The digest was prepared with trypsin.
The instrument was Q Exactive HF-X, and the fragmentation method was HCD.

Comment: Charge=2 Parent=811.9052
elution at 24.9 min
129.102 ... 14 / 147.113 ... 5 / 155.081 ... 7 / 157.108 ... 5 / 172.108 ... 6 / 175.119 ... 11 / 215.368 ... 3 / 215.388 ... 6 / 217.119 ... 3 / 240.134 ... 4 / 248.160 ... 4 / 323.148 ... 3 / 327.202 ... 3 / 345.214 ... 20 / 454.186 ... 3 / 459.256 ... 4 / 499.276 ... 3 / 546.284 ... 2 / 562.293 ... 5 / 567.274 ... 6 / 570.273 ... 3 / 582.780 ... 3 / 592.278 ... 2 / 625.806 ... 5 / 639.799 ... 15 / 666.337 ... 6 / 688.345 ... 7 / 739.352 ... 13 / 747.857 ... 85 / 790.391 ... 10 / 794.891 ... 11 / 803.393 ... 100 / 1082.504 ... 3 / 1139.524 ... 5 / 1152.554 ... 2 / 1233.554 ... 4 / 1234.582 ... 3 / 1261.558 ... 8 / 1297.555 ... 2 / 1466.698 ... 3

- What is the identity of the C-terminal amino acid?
  Lysine (K).

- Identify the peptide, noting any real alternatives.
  {"RGGNRFEPYSNPTK": "99%"}

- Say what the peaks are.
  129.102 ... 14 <y1-H2O> / 147.113 ... 5 <y1> / 155.081 ... 7 <?> / 157.108 ... 5 <?> / 172.108 ... 6 <?> / 175.119 ... 11 <?> / 215.368 ... 3 <?> / 215.388 ... 6 <?> / 217.119 ... 3 <?> / 240.134 ... 4 <?> / 248.160 ... 4 <y2> / 323.148 ... 3 <?> / 327.202 ... 3 <y3-H2O> / 345.214 ... 20 <y3> / 454.186 ... 3 <?> / 459.256 ... 4 <y4> / 499.276 ... 3 <?> / 546.284 ... 2 <y5> / 562.293 ... 5 <?> / 567.274 ... 6 <?> / 570.273 ... 3 <?> / 582.780 ... 3 <b10 2+> / 592.278 ... 2 <?> / 625.806 ... 5 <?> / 639.799 ... 15 <b11 2+> / 666.337 ... 6 <?> / 688.345 ... 7 <?> / 739.352 ... 13 <?> / 747.857 ... 85 <?> / 790.391 ... 10 <?> / 794.891 ... 11 <?> / 803.393 ... 100 <parent-NH3 2+> / 1082.504 ... 3 <y9> / 1139.524 ... 5 <?> / 1152.554 ... 2 <?> / 1233.554 ... 4 <?> / 1234.582 ... 3 <?> / 1261.558 ... 8 <b11-NH3> / 1297.555 ... 2 <?> / 1466.698 ... 3 <y13>

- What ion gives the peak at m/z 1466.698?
  The ion observed at m/z 1466.698 is y13. It represents the last 13 residues (GGNRFEPYSNPTK), charge 1+.